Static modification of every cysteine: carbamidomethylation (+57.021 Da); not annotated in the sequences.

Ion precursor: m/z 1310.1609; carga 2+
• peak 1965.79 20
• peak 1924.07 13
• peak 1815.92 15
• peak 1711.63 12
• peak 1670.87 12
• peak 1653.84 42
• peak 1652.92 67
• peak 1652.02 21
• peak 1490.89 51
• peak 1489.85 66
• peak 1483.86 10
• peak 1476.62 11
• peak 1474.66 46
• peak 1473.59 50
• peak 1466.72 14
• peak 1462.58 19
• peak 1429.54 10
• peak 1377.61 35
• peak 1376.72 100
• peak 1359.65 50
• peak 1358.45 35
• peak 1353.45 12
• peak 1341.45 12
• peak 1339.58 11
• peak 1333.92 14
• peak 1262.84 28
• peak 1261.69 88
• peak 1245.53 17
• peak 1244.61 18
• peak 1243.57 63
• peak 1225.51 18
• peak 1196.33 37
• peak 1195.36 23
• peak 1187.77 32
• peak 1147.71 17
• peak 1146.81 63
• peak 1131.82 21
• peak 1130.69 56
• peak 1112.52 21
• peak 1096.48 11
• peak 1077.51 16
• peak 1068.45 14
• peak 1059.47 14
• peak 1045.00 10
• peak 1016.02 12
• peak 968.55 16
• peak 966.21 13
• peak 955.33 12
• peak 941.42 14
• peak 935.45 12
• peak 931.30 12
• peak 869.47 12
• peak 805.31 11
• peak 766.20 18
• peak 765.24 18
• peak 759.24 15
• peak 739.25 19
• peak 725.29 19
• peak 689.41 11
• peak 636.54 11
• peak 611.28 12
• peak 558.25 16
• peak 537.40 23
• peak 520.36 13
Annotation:
537.40 y5
636.54 y6 +V
935.45 y9 +GLE
1146.81 y11 +PN
1261.69 y12 +D
1376.72 y13 +D
1489.85 y14 +I
1652.92 y15 +Y
1815.92 y16 +Y
1196.33 y21++
1130.69 b9
1243.57 b10 +I
1473.59 b12 +DD
520.36 y5-NH3
1112.52 b9-H2O
1225.51 b10-H2O
1965.79 b17-H2O
1131.82 b9 isotope
1244.61 b10 isotope
1262.84 y12 isotope
1377.61 y13 isotope
1474.66 b12 isotope
1490.89 y14 isotope
1653.84 y15 isotope
ID: VEPTETFYYIDDPNGLEVSIIAK(+6)
Conf.: 99%
PTMs: a heavy SILAC label on K23
Precursor mass error: -1.0 ppm
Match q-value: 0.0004
Protein match: Complement C3 (C3, P01027)
Residues: 237-259
Organism: Mus musculus
Observed mass: 2618.307 Da
Order not shown by the fragments: V1-E2, P3-F7, P13-N14, G15-E17, S19-K23

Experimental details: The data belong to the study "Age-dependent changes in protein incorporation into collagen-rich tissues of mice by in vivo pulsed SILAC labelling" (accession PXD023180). Sample: Mus musculus. The protein sample was treated with trypsin for digestion. The method of fragmentation was CID. The fragment scans are low resolution (about ±0.5 m/z).